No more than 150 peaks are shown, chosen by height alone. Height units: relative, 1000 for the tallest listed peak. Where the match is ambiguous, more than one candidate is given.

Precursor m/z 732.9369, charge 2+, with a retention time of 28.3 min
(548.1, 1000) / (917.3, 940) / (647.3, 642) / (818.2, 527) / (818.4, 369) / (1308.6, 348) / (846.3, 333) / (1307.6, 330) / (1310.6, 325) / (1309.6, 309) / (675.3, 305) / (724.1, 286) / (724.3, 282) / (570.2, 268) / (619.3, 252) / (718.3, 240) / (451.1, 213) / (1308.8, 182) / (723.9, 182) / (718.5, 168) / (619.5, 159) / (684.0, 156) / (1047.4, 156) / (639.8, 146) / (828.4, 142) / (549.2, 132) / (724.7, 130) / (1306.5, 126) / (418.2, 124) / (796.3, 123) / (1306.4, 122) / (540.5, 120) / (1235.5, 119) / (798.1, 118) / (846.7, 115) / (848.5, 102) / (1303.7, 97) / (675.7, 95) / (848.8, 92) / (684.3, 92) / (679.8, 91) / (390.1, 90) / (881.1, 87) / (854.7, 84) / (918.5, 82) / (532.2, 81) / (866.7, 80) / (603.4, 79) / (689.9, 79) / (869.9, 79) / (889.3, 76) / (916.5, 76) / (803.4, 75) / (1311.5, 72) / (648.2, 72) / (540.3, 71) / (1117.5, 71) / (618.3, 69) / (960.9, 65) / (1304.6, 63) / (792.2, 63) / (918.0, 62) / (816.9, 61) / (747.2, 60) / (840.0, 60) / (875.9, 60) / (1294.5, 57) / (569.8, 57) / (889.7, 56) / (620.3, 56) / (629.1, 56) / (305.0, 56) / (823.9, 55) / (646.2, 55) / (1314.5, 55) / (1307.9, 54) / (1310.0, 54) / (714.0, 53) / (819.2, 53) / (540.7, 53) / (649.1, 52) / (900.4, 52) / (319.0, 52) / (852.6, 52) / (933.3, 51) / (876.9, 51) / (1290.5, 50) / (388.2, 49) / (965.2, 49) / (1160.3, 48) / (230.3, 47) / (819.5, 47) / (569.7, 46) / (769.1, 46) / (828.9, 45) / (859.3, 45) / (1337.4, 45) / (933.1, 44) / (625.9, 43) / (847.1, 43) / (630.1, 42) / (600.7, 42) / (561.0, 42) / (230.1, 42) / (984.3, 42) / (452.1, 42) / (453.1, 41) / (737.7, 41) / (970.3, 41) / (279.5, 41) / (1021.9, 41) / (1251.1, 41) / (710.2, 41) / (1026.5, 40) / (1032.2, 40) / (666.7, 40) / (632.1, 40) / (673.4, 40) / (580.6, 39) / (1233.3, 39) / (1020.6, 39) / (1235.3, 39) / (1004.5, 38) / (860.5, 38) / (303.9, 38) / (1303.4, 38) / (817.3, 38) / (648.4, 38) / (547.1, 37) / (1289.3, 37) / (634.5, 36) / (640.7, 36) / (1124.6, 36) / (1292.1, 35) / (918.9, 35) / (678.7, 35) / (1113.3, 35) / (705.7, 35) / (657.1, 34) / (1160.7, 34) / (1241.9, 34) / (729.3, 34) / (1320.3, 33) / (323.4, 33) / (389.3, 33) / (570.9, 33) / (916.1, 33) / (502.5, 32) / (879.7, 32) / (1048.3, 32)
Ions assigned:
y1 +K(+304.21)	451.1
y2 +P	548.1
y5 +AQA	818.2
y7 +ND	1047.4
b1 +(+304.21)-L	418.2
b2 +N	532.2
b3 +D	647.3
b4 +A	718.3
b5 +Q	846.3
b6 +A	917.3
b3-H2O	629.1
b5-H2O	828.4
b6-NH3	900.4
a1	390.1
y3 or a3	619.3
prec-H2O 2+	724.1
y1 13C	452.1
y2 13C	549.2
b3 13C	648.2
y7 13C	1048.3
Top candidate: (+304.21)-LNDAQAPK(+304.21) [99%]
Elemental formula: C52[13C]14H111N13[15N]4O19
Calculated monoisotopic mass: 1463.8593 Da
Precursor mass error: -0.1 ppm
Explained intensity: 35%
Taxon: Staphylococcus aureus

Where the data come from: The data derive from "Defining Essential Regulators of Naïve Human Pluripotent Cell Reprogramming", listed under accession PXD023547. The biological material was derived from Homo sapiens. The sample: material: pluripotent stem cell chromatin; extract: anti-PCGF3+5 chromatin immunoprecipitation (RIME). For digestion, trypsin was used. Fragment spectra were generated by CID and measured on Orbitrap Fusion Lumos. Low-resolution MS/MS; allow 0.5 m/z on fragment masses.